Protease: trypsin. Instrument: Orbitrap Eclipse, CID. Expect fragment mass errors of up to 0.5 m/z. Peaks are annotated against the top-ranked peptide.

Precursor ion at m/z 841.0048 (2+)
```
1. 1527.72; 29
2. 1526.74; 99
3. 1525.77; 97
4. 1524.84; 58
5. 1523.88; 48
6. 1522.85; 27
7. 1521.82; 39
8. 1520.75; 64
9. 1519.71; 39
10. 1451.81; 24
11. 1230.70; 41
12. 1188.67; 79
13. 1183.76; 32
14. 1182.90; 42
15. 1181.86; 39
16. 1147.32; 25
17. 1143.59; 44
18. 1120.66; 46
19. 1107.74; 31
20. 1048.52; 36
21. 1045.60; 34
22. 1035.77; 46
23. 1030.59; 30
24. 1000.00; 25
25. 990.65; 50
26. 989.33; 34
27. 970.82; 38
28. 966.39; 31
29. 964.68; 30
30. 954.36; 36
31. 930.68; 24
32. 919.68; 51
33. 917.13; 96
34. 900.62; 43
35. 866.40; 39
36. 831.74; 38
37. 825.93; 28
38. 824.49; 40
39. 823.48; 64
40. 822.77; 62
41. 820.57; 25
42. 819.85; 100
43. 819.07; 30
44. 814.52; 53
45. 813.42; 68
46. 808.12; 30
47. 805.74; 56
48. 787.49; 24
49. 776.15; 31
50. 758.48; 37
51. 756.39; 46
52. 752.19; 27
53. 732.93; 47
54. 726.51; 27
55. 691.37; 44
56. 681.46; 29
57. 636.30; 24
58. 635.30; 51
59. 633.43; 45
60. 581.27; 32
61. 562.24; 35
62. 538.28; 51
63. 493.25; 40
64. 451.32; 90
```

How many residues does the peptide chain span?
10 residues.

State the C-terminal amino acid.
K, lysine.

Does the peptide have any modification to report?
Reportable modification: yes; a TMTpro tag on the N-terminus and a TMTpro tag on K10.

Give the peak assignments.
451.32 = y1 +K(tmtpro), 538.28 = y2 +S, 990.65 = y6, 1188.67 = y8 +PT, 493.25 = b2 +(tmtpro)-ST, 691.37 = b4 +PT, 1030.59 = b7 +PEL, 1143.59 = b8 +I, 1230.70 = b9 +S, 562.24 = a3, 831.74 = parent-H2O(2+)

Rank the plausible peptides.
(tmtpro)-STPTPELISK(tmtpro)
ID confidence: 0.99